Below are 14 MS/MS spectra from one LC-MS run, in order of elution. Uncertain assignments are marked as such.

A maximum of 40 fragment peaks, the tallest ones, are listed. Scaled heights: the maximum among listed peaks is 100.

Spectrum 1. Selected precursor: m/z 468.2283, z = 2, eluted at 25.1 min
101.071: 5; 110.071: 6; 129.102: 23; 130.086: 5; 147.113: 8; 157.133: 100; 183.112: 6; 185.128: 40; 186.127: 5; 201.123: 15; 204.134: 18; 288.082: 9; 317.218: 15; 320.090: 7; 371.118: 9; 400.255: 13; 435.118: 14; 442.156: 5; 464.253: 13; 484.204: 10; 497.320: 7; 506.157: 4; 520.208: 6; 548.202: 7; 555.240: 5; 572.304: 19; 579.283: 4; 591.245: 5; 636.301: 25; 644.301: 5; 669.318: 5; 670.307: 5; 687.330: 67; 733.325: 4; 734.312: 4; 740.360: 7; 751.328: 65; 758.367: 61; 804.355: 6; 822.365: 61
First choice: IAN(deam)GDM(ox)LGK [99%]
Bond coverage: 8 of 8; Residues the ladder does not order: none
Annotated peaks: y1-H2O at 129.10; y1-NH3 at 130.09; y1 at 147.11; a2 at 157.13; b2 at 185.13; y2 at 204.13; int. N(deam)GD at 288.08; y3 at 317.22; int. GDM(ox) at 320.09; y4-CH4SO at 400.26; int. N(deam)GDM(ox) at 435.12; y4 at 464.25; b6-CH4SO at 555.24; y6-CH4SO at 572.30; y5 at 579.28; y6 at 636.30; y7-CH4SO at 687.33; y7 at 751.33; y8-CH4SO at 758.37; y8-H2O at 804.36; y8 at 822.37

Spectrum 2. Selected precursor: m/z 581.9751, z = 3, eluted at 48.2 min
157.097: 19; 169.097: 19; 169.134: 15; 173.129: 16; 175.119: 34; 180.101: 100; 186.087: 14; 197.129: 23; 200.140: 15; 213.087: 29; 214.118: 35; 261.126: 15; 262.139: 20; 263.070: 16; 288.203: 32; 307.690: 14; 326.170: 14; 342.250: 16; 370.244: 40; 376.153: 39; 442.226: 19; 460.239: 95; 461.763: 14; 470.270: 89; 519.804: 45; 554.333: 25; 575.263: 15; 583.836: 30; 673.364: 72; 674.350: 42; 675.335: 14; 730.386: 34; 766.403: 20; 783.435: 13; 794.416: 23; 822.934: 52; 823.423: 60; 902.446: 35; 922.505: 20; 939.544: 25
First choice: unidentified

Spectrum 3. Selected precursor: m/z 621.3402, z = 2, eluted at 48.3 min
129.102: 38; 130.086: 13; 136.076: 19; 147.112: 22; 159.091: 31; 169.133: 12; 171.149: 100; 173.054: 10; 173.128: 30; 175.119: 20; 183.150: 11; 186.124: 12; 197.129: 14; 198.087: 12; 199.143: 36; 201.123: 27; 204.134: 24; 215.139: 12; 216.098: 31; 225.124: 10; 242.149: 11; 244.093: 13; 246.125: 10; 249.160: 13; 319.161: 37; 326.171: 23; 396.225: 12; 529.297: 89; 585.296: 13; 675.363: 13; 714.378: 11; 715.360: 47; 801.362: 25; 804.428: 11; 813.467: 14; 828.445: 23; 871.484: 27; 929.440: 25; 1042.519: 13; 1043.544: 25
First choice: VVNTLGQ(deam)PIDGK [98%]
Bond coverage: 7 of 11; Residues the ladder does not order: N3-T4, G6-Q7, P8-I9
Annotated peaks: y1-H2O at 129.10; y1-NH3 at 130.09; y1 at 147.11; a2 at 171.15; int. DG at 173.05; y2-H2O at 186.12; int. TL-H2O at 197.13; int. NT-H2O at 198.09; b2 at 199.14; y2 at 204.13; int. TL at 215.14; int. NT at 216.10; y3 at 319.16; int. PID at 326.17; b4-H2O at 396.23; y5 at 529.30; y7 at 715.36; y8 at 828.45; y10 at 1043.54

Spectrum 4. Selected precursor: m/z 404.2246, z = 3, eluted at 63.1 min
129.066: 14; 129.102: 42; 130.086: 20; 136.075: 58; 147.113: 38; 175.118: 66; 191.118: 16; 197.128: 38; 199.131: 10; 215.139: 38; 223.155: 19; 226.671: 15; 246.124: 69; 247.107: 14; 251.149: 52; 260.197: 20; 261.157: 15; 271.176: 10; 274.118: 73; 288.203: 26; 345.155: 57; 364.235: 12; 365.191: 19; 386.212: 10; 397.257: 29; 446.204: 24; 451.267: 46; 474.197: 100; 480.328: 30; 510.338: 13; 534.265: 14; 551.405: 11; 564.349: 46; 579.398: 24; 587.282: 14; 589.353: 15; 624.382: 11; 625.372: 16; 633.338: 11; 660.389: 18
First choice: QYAE(-h2o)INLHLK [80%]
Annotated peaks: y1-H2O at 129.10; y1-NH3 at 130.09; immonium Y at 136.08; y1 at 147.11; y3++ at 199.13; int. LH-CO at 223.16; int. LH at 251.15; y2 at 260.20; b2-H2O at 274.12; b3-H2O at 345.16; int. LHL at 364.24; int. NLH at 365.19; y3 at 397.26; a4 at 446.20; y8-H2O++ at 451.27; b4 at 474.20; y4 at 510.34; b5 at 587.28; y5 at 624.38

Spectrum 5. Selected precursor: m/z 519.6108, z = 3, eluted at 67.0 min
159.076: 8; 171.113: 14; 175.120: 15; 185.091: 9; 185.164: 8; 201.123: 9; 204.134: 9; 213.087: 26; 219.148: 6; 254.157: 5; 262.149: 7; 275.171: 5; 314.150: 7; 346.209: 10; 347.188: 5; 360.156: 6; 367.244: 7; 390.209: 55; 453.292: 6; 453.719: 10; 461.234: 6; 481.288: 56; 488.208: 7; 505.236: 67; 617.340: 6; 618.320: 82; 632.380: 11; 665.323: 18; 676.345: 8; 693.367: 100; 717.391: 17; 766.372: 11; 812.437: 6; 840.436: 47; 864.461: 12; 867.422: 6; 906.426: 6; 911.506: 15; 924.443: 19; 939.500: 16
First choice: RPLNPDFVLN(deam)QSR [98%]
Bond coverage: 10 of 12; Residues the ladder does not order: R1-P2, P5-D6
Annotated peaks: y1 at 175.12; int. PD-CO at 185.09; int. PD at 213.09; b2 at 254.16; y2 at 262.15; b6++ at 347.19; int. PDF at 360.16; b3 at 367.24; y3 at 390.21; a4 at 453.29; b4 at 481.29; y4-NH3 at 488.21; y4 at 505.24; y5 at 618.32; b6-NH3 at 676.35; b6 at 693.37; y6 at 717.39; a7 at 812.44; b7 at 840.44; y7 at 864.46; a8 at 911.51; b8 at 939.50

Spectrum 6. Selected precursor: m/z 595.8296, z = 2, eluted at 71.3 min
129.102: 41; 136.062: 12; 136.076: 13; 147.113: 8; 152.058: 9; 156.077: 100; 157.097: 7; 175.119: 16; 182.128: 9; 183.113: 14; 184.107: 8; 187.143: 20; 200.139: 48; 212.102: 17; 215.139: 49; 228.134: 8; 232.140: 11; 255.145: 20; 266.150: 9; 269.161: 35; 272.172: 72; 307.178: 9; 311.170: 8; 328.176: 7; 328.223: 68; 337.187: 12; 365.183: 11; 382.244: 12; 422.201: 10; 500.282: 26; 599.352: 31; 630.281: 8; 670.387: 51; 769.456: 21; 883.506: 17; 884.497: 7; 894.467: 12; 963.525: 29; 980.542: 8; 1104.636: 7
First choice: N(-nh3)LPNVAVVEPR [45%]; else NLPN(-nh3)VAVVEPR [20%]
The fragments leave the site open.
Annotated peaks for the first candidate: y1 at 175.12; a2 at 183.11; y2-NH3 at 255.15; y2 at 272.17; int. PNV at 311.17; b4 at 422.20; y4 at 500.28; y5 at 599.35; y6 at 670.39; y7 at 769.46; y8 at 883.51; y9-NH3 at 963.53; y9 at 980.54

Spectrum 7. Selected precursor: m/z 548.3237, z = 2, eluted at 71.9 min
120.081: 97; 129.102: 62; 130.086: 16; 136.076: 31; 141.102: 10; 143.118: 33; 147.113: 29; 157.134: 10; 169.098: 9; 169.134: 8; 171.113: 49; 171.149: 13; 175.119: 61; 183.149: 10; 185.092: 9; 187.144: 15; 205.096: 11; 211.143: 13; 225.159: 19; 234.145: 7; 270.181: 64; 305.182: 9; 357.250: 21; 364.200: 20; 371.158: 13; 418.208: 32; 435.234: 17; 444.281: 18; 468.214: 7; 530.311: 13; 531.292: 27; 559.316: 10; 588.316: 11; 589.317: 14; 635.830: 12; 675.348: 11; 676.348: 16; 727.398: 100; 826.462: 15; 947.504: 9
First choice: GLVVPADSPIK [99%]
Bond coverage: 6 of 10; Residues the ladder does not order: G1-L2, P5-D7, P9-I10
Annotated peaks: y1-H2O at 129.10; y1-NH3 at 130.09; a2 at 143.12; y1 at 147.11; b2 at 171.11; b3 at 270.18; y3 at 357.25; y7++ at 364.20; int. PADS at 371.16; y4 at 444.28; y7 at 727.40; y8 at 826.46

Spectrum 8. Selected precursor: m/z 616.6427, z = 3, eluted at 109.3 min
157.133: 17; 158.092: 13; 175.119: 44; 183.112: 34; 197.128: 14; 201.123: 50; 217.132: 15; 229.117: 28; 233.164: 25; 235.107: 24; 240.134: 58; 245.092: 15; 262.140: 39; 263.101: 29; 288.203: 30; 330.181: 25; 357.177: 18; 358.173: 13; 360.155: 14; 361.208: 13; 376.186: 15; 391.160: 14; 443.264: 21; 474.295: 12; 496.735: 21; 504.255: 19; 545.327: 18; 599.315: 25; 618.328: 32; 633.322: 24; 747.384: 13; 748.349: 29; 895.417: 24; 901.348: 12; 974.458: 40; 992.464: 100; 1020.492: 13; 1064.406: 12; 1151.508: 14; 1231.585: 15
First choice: none found

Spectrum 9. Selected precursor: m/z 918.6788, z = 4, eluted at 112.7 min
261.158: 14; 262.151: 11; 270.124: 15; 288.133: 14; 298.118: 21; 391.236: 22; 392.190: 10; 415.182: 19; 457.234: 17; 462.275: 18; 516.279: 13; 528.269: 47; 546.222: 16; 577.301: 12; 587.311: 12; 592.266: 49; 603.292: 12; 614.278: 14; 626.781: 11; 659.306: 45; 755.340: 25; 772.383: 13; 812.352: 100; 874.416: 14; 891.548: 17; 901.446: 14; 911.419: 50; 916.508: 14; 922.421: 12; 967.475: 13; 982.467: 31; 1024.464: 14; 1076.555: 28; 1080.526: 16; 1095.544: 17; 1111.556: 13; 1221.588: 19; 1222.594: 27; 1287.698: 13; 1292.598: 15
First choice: LLINHPLDC(cam)PIC(cam)DQGGEC(cam)QLQDLAVGYGGSESR [90%]
Bond coverage: 10 of 32; Residues the ladder does not order: L1-D8, I11-D22, G28-E31, S32-R33
Annotated peaks: y2 at 262.15; b10++ at 587.31; y6 at 592.27; y7 at 755.34; b13-H2O++ at 772.38; y8 at 812.35; y9 at 911.42; b8 at 916.51; y10 at 982.47; b9 at 1076.56; y11 at 1095.54

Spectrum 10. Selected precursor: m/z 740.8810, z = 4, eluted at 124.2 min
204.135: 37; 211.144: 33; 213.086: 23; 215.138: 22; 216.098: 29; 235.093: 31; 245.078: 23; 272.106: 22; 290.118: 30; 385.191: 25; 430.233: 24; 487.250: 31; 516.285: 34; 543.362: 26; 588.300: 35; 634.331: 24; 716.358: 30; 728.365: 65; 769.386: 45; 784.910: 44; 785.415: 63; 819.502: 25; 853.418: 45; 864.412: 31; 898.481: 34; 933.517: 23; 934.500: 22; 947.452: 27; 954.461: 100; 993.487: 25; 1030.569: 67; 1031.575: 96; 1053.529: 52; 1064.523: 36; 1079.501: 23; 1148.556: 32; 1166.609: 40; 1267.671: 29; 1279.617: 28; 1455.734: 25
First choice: SIDEVK(cam)TYATNILGMTLVTHQTGPEGK [60%]
Annotated peaks: y2 at 204.14; int. TL at 215.14; int. TN at 216.10; int. DE at 245.08; int. GMT-H2O at 272.11; int. GMT at 290.12; y4 at 430.23; y5 at 487.25; y6 at 588.30; y12++ at 634.33; y7 at 716.36; y14++ at 728.37; y15++ at 784.91; y15++ isotope at 785.42; y8 at 853.42; y17++ at 898.48; y9 at 954.46; b8 at 993.49; y10 at 1053.53; b9 at 1064.52; b10-NH3 at 1148.56; y11 at 1166.61; y12 at 1267.67; b11 at 1279.62; y14 at 1455.73

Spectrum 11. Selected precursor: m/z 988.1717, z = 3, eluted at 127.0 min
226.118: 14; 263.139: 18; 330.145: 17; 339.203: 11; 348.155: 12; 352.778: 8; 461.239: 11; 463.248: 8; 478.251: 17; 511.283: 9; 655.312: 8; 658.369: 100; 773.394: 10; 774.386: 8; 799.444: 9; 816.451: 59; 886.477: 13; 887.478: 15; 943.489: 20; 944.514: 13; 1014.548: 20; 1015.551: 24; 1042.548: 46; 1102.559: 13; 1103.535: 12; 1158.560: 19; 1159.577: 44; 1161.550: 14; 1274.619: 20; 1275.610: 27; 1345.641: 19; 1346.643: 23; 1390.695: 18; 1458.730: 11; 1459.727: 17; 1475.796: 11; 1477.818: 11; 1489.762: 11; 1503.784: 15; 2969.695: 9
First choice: LREIGTESGVPSYLIADGSELDPTWVR picked at isotope +2 [90%]
Bond coverage: 11 of 26; Residues the ladder does not order: L1-E7, P11-L14, S19-L21, P23-R27
Annotated peaks: int. PSY-H2O at 330.15; int. PSY at 348.16; int. PSYL at 461.24; b9-H2O++ at 463.25; y5 at 658.37; y6 at 773.39; b7 at 799.44; b8 at 886.48; b8 isotope at 887.48; b9 at 943.49; b10 at 1042.55; y9 at 1102.56; y10 at 1159.58; y11 at 1274.62; y12 at 1345.64; y12 isotope at 1346.64; y13 at 1458.73; y13 isotope at 1459.73

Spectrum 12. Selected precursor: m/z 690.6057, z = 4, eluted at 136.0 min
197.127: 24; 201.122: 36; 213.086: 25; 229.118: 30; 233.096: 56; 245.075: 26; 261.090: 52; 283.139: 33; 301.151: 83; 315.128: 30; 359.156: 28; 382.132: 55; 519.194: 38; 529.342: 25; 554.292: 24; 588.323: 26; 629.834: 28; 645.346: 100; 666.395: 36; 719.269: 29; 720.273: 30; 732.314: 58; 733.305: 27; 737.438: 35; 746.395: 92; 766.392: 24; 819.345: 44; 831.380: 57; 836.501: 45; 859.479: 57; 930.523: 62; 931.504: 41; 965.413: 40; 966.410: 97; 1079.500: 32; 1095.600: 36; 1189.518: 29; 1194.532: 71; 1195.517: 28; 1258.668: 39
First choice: THYC(cam)GLVTEQLIGQEVALTGWVQR picked at isotope +1 [90%]
Bond coverage: 8 of 23; Residues the ladder does not order: T1-L6, T8-Q10, L11-V16, W21-R24
Annotated peaks: int. GQE at 315.13; int. TEQ at 359.16; y4 at 588.32; y5 at 645.35; b6 at 732.31; y6 at 746.40; b7 at 831.38; y7 at 859.48; y8 at 930.52; b10 at 1189.52

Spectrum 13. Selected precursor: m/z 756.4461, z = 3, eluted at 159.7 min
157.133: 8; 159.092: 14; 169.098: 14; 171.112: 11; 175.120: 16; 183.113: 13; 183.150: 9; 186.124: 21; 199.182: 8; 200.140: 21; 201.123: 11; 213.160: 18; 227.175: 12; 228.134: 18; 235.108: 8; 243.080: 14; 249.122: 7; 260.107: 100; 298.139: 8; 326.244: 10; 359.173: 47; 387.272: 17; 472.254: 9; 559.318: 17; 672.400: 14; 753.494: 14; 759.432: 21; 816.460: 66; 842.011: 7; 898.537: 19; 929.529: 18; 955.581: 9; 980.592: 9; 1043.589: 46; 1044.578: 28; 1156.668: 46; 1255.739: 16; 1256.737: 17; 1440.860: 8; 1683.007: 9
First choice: MQVILLEK(cam)VINLGSLGDIVR [75%]
Annotated peaks: int. LG at 171.11; y1 at 175.12; int. SL-H2O at 183.11; int. IL-CO at 199.18; int. QV-CO at 200.14; int. SL at 201.12; int. VI at 213.16; int. IL at 227.18; int. QV at 228.13; b2-NH3 at 243.08; b2 at 260.11; int. VIL at 326.24; b3 at 359.17; y3 at 387.27; b4 at 472.25; y5 at 559.32; y6 at 672.40; y7 at 759.43; y8 at 816.46; y16++ at 898.54; y9 at 929.53; y10 at 1043.59; y11 at 1156.67; y12 at 1255.74; y12 isotope at 1256.74; y13 at 1440.86; y15 at 1683.01

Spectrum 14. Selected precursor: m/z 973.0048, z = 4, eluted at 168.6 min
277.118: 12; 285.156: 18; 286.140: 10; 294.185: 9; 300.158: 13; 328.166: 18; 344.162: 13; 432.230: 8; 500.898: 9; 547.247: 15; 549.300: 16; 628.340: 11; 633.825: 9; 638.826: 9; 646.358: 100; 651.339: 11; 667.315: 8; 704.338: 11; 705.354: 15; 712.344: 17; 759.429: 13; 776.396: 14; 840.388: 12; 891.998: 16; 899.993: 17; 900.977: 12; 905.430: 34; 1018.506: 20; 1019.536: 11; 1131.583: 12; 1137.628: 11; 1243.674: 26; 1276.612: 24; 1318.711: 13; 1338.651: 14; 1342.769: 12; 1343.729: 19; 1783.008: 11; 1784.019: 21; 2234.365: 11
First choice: NLGFDPLKDFEM(ox)VGEIADVPMVLVGNK(cam)QLPPASFK [20%]; else NLGFDPLKDFEMVGEIADVPM(ox)VLVGNK(cam)QLPPASFK [15%]
The fragments leave the site open.
Annotated peaks for the first candidate: int. FE at 277.12; b3 at 285.16; int. VGE at 286.14; y2 at 294.19; int. GEI at 300.16; b4 at 432.23; b5 at 547.25; y5 at 549.30; y6-H2O at 628.34; b11++ at 638.83; y6 at 646.36; b12++ at 712.34; y7 at 759.43; y16++ at 892.00; y11 at 1243.67; b11 at 1276.61; y12 at 1342.77; y16 at 1783.01; y16 isotope at 1784.02

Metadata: Biological source: Cupriavidus metallidurans CH34. Cupriavidus metallidurans CH34 and its plasmid-free derivative AE104 were challenged with a toxic metal mix or starved of metals with EDTA and compared with untreated controls. Label-free bottom-up proteomics measured the proteome changes after 3 hours (1.5 cell duplications), in soluble and membrane fractions. Conditions of this sample: medium: Tris-buffered mineral salt medium with sodium gluconate. The proteins were cleaved with trypsin. Spectra from Orbitrap Exploris 480, fragmentation method HCD.